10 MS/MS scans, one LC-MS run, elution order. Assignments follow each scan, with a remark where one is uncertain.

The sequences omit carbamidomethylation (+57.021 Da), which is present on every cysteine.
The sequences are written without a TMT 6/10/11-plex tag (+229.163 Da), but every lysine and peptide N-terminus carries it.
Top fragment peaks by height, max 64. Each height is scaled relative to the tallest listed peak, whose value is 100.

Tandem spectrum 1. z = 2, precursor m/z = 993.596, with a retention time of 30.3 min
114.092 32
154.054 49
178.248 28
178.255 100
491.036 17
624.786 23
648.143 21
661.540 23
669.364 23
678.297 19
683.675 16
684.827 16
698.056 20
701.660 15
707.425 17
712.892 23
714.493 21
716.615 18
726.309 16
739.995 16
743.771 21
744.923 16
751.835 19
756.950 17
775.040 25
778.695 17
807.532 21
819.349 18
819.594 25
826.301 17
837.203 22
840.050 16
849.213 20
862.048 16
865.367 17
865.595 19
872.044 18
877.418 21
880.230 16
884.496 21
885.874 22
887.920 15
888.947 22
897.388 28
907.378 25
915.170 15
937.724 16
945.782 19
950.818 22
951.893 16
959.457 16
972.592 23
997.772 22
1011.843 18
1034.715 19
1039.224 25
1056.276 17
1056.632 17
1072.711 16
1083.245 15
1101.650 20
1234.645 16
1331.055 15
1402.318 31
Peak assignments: none made
Suggested sequence: not identified

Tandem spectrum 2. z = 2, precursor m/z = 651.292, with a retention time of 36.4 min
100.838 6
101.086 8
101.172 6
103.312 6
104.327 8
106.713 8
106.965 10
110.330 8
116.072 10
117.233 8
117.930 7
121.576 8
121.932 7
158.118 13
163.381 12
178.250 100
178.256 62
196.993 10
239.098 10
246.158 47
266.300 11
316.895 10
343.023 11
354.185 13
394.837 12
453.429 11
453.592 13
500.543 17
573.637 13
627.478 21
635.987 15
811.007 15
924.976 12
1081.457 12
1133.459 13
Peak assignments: none made
Suggested sequence: no confident match

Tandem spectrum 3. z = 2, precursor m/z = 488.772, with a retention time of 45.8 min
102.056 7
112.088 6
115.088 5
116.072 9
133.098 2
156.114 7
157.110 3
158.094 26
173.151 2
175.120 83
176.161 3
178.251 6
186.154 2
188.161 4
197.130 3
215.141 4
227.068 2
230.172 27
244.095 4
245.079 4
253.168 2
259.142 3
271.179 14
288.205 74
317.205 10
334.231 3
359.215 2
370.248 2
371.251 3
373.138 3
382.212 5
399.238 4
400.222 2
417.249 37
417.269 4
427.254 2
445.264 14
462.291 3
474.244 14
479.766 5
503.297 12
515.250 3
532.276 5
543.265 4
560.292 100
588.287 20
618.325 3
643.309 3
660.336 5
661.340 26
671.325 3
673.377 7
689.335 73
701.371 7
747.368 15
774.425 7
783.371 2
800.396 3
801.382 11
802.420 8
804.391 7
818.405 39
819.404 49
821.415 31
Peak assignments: 175.12 y1, 288.21 y2, 417.25 y3, 660.34 y6, 317.21 b1, 560.29 b4, 689.34 b5, 802.42 b6, 157.11 y1-H2O, 158.09 y1-NH3, 271.18 y2-NH3, 399.24 y3-H2O, 400.22 y3-NH3, 643.31 y6-NH3, 671.33 b5-H2O, 661.34 a5, 774.43 a6, 479.77 p-H2O++, 244.10 int EGG, 373.14 int EGGE, 102.06 immonium E, 112.09 immonium R-NH3, 230.17 whole tag
Suggested sequence: SEGGELR
Assignment confidence: toss-up

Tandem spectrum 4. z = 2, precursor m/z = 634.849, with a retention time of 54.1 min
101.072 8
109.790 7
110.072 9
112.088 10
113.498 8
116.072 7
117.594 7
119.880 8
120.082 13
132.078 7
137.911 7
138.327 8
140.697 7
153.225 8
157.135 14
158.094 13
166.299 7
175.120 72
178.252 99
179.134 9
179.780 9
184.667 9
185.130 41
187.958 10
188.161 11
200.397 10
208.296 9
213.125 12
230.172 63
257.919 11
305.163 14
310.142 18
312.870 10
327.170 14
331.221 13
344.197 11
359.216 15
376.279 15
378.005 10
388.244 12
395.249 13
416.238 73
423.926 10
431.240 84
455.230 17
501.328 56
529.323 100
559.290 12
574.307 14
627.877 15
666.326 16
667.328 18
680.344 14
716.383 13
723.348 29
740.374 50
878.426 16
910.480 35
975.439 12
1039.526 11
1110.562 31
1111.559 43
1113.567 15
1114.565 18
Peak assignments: none made
Suggested sequence: no peptide assigned

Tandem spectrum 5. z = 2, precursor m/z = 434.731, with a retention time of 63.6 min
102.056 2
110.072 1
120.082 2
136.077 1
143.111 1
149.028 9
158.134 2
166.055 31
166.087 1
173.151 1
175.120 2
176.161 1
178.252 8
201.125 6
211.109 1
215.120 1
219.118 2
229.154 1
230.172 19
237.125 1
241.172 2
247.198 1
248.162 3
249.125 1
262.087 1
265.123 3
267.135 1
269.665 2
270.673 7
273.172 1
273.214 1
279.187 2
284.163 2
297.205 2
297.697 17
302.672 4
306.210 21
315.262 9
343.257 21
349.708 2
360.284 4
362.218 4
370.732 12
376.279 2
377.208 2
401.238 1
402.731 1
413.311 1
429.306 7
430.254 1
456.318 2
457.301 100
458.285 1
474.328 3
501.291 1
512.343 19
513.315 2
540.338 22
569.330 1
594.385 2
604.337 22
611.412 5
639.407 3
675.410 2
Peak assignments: none made
Suggested sequence: no confident match

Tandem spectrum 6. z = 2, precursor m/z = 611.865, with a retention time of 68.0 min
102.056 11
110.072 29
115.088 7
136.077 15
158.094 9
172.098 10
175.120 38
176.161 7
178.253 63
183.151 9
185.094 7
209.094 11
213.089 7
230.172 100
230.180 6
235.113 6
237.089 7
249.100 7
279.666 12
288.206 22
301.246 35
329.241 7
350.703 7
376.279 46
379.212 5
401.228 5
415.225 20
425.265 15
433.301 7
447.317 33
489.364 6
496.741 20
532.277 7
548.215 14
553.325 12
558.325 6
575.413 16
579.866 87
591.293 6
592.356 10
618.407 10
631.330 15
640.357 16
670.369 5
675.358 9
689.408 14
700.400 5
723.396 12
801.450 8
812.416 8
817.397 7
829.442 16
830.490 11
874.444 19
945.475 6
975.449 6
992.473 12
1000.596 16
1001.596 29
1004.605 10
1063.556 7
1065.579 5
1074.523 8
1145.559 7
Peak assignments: none made
Suggested sequence: no reliable match

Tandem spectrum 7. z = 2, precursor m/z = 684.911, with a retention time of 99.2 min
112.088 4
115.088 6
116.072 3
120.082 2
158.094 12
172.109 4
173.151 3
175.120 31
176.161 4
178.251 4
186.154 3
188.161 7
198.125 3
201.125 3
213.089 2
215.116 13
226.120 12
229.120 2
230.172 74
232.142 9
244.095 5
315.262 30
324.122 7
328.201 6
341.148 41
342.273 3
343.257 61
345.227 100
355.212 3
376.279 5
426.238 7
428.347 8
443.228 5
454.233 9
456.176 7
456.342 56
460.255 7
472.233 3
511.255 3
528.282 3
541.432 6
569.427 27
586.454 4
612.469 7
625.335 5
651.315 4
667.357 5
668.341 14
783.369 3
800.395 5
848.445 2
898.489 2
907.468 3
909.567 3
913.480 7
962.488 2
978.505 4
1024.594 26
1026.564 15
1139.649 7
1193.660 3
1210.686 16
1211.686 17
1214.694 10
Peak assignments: 175.12 y1, 232.14 y2, 800.40 y7, 913.48 y8, 1026.56 y9, 343.26 b1, 456.34 b2, 569.43 b3, 158.09 y1-NH3, 215.12 y2-NH3, 783.37 y7-NH3, 315.26 a1, 428.35 a2, 541.43 a3, 112.09 immonium R-NH3, 230.17 whole tag
Suggested sequence: IILM[+15.9949]GINHGR
Assignment confidence: long shot

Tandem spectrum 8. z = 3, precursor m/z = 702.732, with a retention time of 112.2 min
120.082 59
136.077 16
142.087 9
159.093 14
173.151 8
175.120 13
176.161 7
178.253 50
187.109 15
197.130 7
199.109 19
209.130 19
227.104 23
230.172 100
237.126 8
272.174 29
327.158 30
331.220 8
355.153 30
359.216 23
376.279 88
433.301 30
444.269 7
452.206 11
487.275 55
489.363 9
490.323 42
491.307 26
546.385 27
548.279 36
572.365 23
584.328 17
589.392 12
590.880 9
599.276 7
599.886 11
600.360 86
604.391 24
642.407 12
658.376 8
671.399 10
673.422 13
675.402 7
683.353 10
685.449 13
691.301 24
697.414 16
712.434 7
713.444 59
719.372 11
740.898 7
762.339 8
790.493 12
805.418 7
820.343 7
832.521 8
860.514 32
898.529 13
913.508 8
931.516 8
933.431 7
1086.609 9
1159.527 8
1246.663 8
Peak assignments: 376.28 y1, 489.36 y2, 546.39 y3, 359.22 b1, 584.33 b3, 697.41 b4, 931.52 b6, 1246.66 b9, 913.51 b6-H2O, 331.22 a1, 120.08 immonium F, 159.09 immonium W, 230.17 whole tag
Suggested sequence: EPQIFSVTDWQGLK
Assignment confidence: very likely
PTMs: only the fixed ones; Monoisotopic mass: 2105.1563 Da; Bond coverage: 8 of 13; Taxon: Desulfitobacterium hafniense

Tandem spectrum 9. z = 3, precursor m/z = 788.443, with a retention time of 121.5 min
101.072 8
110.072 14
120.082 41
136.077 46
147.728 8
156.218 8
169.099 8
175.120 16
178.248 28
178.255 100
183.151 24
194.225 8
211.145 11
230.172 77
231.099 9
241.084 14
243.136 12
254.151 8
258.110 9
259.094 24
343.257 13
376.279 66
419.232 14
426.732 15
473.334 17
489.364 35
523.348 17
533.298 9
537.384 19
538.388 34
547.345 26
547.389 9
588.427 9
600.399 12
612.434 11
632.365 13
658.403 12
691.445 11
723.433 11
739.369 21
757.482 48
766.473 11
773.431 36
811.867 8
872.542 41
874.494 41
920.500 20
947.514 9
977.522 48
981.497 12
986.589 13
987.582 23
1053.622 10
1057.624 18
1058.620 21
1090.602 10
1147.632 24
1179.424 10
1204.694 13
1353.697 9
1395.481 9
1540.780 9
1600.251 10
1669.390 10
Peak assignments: 376.28 y1, 489.36 y2, 766.47 y4, 1053.62 y7, 343.26 b1, 658.40 b4, 773.43 b5, 920.50 b6, 977.52 b7, 1090.60 b8, 1147.63 b9, 120.08 immonium F, 136.08 immonium Y, 230.17 whole tag
Suggested sequence: ISLDDFGLGYSSLNYIK
Assignment confidence: near certain
PTMs: only the fixed ones; Monoisotopic mass: 2362.2826 Da; Bond coverage: 11 of 16; Taxon: Desulfitobacterium hafniense

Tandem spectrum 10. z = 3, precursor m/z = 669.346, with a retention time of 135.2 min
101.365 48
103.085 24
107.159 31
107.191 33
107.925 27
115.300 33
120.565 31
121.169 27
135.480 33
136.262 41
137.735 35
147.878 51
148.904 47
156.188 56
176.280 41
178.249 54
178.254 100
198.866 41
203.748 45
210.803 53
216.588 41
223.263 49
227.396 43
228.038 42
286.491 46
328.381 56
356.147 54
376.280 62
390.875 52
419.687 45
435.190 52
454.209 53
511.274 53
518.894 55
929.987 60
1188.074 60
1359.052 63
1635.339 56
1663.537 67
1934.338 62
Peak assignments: none made
Suggested sequence: unknown

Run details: The sample was sourced from Desulfitobacterium hafniense DCB-2. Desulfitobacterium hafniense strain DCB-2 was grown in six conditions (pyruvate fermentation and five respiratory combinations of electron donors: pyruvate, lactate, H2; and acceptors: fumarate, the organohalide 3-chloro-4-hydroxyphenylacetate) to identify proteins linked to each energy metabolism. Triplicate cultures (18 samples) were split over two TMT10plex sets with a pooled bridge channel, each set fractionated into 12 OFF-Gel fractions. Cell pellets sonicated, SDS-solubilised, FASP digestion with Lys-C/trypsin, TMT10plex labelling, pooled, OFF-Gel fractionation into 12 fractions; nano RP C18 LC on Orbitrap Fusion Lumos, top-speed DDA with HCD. The sample: strain: DCB-2; material: cells; extract: OFF-Gel peptide fraction; fraction: 01. The peptides result from digestion with trypsin. Fragmentation: HCD; instrument: Orbitrap Fusion Lumos.